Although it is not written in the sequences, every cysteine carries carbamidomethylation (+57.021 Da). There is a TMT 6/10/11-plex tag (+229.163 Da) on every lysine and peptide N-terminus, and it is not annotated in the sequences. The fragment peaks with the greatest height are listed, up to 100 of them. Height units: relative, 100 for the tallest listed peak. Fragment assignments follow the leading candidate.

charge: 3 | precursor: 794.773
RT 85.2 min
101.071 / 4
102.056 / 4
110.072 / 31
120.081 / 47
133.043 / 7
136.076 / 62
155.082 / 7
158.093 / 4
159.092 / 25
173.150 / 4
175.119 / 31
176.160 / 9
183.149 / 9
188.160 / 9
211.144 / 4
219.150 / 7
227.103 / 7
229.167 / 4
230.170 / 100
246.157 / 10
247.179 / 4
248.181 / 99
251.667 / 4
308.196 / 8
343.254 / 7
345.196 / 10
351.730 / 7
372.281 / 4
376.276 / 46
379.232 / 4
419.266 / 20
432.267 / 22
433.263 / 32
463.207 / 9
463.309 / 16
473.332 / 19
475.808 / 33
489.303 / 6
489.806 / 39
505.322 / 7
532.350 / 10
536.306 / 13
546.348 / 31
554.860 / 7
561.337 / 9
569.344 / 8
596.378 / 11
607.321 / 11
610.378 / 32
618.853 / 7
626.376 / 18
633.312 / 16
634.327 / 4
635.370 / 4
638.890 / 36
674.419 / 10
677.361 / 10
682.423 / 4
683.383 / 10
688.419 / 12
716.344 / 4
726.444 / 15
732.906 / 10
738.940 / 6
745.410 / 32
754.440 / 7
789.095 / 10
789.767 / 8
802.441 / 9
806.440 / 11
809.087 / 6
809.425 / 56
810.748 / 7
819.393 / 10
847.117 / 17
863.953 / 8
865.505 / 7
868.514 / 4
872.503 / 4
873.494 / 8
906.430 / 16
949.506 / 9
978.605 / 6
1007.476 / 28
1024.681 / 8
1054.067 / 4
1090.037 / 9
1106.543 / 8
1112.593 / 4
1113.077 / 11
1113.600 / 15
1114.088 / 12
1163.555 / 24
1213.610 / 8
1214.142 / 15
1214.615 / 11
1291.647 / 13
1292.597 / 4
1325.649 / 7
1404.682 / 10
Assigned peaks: 175.119 = y_1 +R, 246.157 = y_2 +A, 463.207 = y_4 +GC, 633.312 = y_6 +GL, 819.393 = y_7 +W, 906.430 = y_8 +S, 1007.476 = y_9 +T, 1106.543 = y_10 +V, 1163.555 = y_11 +G, 1291.647 = y_12 +Q, 1404.682 = y_13 +L, 345.196 = b_1 +D, 351.730 = b_2++ +K, 865.505 = b_3 +Y, 433.263 = b_3++, 978.605 = b_4 +I, 489.806 = b_4++, 546.348 = b_5++ +L, 610.378 = b_6++ +Q, 638.890 = b_7++ +G, 688.419 = b_8++ +V, 738.940 = b_9++ +T, 158.093 = y_1-NH3, 789.095 = p-NH3+++, 101.071 = Q immonium, 133.043 = C(cam) immonium, 136.076 = Y immonium, 159.092 = W immonium, 230.170 = whole tag
Proposed sequence: DKYILQGVTSWGLGCAR [99%]
PTMs: only the fixed ones | Molecular formula: C101[13C]8H174N26[15N]2O29S | Bond coverage: 14 of 16 | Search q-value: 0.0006 | From protein: Plasminogen (PLG, A0ABI7ZLQ3) | Location: 772-788 | Taxon: Felis catus | Measured neutral mass: 2381.297 Da | Stretches of unproven order: G12-L13, G14-C15

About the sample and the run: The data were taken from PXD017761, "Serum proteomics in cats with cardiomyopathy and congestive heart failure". Biological source: Felis catus. Recorded for this sample: material: serum. Protease used: trypsin. These spectra were measured on Q Exactive.